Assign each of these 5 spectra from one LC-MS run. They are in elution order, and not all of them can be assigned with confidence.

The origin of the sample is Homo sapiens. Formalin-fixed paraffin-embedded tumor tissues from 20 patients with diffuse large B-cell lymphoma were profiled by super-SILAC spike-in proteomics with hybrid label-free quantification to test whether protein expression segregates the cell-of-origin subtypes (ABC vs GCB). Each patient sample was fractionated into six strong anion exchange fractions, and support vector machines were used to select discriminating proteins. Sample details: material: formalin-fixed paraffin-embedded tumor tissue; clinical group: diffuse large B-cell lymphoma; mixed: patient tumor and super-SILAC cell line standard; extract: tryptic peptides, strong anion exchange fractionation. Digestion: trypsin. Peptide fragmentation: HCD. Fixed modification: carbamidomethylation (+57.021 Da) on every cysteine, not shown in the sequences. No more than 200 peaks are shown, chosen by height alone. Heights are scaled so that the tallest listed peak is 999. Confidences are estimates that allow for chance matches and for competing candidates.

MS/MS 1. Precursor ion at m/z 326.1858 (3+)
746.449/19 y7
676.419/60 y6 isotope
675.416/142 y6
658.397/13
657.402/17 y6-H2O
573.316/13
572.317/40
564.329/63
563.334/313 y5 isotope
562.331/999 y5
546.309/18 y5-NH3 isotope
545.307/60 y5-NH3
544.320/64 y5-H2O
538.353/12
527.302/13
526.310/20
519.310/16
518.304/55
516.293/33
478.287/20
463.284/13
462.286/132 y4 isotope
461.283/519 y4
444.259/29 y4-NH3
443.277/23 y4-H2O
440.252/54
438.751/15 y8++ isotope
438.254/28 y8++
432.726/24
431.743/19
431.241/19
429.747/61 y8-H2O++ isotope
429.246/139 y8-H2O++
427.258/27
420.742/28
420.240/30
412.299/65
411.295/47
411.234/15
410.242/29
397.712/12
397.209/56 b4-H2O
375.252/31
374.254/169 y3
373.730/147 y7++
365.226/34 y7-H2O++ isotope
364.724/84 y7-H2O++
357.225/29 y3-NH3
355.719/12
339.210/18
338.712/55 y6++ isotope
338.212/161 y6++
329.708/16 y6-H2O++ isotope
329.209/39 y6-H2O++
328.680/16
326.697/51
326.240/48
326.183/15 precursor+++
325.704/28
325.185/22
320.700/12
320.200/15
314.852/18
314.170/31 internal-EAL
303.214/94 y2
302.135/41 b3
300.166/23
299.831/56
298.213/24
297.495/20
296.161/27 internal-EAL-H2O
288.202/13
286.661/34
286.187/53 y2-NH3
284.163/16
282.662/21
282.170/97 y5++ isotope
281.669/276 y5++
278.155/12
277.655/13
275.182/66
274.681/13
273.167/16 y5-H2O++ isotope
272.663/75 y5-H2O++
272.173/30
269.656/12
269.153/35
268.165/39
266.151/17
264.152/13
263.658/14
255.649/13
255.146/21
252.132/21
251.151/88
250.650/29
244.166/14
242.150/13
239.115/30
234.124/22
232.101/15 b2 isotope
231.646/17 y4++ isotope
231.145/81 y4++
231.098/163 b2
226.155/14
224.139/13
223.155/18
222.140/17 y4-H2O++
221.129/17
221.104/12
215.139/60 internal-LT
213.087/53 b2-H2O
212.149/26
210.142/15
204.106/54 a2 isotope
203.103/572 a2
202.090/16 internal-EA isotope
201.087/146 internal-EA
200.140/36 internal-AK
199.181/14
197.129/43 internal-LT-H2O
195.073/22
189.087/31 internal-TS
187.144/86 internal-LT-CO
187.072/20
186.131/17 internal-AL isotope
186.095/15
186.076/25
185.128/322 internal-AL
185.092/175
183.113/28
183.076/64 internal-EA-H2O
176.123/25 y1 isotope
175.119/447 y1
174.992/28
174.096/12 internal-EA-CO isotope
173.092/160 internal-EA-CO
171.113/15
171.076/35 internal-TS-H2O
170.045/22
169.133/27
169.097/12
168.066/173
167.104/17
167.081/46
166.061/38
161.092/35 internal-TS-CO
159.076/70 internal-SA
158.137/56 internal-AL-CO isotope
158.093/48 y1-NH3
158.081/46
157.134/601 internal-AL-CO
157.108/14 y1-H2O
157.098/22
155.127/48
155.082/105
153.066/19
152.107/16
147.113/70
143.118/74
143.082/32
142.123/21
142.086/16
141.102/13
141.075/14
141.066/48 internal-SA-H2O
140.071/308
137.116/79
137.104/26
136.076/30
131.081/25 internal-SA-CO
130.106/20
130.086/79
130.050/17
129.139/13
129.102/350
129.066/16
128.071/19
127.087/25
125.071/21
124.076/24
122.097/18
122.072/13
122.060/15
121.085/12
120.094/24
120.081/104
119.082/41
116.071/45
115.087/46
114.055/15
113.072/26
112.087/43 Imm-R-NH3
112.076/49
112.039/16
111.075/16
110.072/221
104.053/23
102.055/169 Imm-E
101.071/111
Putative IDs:
- TEALTSAKR [0.99]
Protein: Gelsolin (GSN, P06396); Residues the ladder does not order: none

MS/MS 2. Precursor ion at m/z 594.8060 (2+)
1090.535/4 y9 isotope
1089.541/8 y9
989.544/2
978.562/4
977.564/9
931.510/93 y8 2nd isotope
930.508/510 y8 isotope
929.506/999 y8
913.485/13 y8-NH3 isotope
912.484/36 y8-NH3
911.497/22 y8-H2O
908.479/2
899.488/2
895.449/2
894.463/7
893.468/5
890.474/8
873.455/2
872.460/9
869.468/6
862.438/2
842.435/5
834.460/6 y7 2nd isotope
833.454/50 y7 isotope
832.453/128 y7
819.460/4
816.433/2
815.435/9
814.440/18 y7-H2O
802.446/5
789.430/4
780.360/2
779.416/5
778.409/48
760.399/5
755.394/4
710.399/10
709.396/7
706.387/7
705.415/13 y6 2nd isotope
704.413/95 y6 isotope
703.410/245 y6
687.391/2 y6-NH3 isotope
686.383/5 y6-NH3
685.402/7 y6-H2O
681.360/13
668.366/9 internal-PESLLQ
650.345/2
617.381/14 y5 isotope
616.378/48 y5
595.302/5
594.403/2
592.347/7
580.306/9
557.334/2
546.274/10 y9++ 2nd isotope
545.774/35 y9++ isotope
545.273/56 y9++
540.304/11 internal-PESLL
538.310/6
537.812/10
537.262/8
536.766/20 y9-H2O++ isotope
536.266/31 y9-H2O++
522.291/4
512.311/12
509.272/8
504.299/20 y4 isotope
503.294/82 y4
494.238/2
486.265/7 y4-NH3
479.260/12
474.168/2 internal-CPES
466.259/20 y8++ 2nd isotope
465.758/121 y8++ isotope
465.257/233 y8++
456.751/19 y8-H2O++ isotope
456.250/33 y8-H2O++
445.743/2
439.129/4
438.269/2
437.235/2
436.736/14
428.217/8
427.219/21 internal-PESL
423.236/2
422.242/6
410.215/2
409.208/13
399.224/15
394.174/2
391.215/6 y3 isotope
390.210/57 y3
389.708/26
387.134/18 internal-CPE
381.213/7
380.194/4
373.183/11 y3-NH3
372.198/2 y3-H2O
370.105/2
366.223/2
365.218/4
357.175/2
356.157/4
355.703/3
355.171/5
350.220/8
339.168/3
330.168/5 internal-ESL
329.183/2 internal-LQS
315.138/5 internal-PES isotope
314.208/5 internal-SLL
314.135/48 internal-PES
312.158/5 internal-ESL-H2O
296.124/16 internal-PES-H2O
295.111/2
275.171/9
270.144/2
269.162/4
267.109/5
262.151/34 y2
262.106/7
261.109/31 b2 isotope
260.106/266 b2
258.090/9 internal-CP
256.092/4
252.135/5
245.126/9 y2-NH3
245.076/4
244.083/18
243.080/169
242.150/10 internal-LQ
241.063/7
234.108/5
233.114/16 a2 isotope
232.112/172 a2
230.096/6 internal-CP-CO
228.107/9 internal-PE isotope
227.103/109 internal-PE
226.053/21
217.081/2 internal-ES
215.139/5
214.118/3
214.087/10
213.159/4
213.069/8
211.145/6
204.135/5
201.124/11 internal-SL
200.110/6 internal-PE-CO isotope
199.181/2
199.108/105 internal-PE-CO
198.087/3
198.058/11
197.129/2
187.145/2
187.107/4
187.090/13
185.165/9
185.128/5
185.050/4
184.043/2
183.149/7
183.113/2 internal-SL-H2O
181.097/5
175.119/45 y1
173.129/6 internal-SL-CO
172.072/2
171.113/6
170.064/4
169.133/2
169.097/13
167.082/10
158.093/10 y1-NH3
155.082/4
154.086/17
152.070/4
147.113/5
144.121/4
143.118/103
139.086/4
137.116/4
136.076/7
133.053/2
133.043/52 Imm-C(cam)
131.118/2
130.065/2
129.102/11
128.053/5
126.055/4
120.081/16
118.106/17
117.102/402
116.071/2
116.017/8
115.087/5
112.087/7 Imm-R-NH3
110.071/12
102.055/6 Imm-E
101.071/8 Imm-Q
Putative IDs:
- VCPESLLQSR [0.99]
Protein: Inositol 1,4,5-triphosphate receptor associated 2 (IRAG2, Q12912); Residues the ladder does not order: none

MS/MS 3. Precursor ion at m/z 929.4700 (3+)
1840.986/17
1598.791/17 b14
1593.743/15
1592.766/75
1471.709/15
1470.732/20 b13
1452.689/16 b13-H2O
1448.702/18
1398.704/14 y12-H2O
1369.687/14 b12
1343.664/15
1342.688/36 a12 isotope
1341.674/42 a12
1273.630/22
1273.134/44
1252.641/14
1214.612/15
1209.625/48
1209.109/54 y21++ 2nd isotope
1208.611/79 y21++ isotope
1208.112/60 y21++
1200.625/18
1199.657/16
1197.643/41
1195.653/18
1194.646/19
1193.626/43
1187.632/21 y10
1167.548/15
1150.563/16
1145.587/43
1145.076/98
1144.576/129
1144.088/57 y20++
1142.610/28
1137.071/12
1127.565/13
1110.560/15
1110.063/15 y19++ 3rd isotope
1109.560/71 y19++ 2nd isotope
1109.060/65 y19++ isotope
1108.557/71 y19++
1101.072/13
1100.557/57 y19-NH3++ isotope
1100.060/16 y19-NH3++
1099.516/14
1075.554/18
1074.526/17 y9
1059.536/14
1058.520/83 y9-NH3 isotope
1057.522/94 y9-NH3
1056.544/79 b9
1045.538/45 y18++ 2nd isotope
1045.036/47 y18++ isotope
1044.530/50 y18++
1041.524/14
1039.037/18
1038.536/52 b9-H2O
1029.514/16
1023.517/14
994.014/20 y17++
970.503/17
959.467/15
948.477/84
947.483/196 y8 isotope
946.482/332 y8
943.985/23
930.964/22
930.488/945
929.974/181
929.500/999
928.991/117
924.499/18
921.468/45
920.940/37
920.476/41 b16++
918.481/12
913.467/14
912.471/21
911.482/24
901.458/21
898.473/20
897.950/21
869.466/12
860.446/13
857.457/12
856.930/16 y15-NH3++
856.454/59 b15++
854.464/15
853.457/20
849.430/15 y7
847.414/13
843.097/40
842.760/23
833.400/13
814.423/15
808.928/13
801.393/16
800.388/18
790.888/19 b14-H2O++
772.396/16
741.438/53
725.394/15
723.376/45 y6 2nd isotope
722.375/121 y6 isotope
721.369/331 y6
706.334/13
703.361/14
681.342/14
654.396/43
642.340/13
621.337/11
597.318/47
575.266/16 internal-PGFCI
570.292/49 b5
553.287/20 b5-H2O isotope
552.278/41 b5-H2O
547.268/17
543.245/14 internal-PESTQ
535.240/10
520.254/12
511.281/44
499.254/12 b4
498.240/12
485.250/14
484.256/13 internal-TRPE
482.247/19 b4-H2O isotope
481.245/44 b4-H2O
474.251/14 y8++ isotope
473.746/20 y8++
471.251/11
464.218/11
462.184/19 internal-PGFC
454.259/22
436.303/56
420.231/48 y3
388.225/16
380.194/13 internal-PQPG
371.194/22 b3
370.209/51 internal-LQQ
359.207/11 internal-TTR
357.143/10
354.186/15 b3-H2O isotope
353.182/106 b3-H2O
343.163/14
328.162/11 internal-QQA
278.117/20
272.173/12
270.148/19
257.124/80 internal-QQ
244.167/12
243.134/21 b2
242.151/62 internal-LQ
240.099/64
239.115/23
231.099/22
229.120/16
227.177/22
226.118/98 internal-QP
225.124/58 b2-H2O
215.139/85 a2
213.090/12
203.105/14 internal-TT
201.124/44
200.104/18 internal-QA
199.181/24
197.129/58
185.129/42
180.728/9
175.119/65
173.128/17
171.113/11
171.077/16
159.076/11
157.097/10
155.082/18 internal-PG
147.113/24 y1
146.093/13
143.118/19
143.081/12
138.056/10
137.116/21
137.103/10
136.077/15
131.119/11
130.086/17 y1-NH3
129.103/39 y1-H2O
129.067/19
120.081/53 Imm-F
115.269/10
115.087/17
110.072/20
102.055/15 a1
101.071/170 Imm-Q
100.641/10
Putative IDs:
- ELQQAQTTRPESTQIQPQPGFCIK isolated at M+1 [0.90]
Protein: PIH1 domain-containing protein 1 (PIH1D1, Q9NWS0); Residues the ladder does not order: E1-L2, T8-R9, P10-S12, P19-F21, C22-I23

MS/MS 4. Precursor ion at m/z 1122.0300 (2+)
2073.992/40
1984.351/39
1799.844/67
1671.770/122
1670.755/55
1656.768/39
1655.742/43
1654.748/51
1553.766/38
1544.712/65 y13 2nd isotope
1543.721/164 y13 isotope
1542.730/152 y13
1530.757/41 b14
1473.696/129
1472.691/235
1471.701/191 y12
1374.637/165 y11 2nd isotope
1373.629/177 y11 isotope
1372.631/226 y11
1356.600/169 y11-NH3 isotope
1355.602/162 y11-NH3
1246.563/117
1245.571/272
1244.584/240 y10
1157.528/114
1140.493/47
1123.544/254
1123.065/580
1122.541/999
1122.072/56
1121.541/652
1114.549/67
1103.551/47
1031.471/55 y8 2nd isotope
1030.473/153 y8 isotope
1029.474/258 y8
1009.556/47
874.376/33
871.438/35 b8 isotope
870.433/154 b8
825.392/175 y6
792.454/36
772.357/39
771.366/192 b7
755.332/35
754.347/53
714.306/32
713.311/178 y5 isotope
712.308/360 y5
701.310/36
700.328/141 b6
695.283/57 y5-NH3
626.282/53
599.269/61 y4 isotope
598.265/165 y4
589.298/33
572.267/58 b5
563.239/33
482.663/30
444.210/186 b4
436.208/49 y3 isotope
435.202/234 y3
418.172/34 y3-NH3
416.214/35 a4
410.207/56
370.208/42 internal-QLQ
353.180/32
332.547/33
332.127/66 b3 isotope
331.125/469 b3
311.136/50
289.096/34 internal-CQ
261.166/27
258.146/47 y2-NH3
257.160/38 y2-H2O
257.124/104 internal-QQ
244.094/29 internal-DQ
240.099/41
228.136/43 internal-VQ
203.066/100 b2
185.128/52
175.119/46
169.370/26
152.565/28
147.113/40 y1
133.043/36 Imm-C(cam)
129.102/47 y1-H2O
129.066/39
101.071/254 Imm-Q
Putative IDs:
- SDQLQQAVQSQGFINYCQK isolated at M+1 [0.70]
- SDQLQQAVQ(deam)SQGFINYCQK [0.10]
- another sequence or form [0.20]
Protein: Protein transport protein Sec31A (SEC31A, O94979)

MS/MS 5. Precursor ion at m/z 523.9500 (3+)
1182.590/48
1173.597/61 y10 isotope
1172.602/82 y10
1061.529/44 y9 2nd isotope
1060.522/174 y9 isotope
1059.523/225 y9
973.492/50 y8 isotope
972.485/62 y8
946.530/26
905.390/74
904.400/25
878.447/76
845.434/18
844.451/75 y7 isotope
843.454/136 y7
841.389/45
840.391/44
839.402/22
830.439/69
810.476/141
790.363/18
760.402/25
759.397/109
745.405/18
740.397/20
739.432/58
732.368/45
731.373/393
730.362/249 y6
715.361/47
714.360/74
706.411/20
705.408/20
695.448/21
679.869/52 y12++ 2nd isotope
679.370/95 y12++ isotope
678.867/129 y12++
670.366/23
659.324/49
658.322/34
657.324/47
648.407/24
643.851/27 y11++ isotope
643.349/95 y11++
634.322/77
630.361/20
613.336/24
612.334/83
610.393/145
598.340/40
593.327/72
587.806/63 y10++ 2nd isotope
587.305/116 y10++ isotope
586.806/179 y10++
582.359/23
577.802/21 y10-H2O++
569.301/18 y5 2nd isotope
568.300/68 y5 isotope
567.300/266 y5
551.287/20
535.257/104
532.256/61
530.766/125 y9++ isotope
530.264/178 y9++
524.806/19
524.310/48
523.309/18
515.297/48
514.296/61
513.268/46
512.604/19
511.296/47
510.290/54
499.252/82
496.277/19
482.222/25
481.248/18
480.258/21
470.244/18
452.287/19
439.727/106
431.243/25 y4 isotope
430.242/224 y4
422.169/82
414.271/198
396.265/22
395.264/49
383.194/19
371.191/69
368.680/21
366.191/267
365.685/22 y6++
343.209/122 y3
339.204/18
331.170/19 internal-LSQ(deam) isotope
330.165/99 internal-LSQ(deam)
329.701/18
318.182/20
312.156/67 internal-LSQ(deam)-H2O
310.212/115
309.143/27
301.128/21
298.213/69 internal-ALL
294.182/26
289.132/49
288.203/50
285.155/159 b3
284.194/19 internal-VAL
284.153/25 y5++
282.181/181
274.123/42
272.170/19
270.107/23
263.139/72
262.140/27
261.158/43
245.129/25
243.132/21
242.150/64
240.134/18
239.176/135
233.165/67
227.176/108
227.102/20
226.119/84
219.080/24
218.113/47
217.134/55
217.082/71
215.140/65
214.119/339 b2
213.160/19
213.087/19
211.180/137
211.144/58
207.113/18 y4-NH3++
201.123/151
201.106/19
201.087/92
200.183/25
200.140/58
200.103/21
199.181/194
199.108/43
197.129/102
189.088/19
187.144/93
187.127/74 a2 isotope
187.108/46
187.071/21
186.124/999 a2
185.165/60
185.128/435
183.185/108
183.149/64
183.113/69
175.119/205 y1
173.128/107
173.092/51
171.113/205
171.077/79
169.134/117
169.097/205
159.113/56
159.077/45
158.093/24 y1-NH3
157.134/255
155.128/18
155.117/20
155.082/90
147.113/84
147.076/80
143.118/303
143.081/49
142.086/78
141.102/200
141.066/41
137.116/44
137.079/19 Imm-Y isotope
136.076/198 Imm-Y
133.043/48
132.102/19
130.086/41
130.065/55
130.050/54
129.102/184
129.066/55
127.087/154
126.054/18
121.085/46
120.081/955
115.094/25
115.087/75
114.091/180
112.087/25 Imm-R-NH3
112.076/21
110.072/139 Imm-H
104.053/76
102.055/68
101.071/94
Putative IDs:
- NVALLSQ(deam)LYHSPAR [0.99]
Protein: ELAV-like protein 1 (ELAVL1, Q15717); Residues the ladder does not order: N1-V2, P12-A13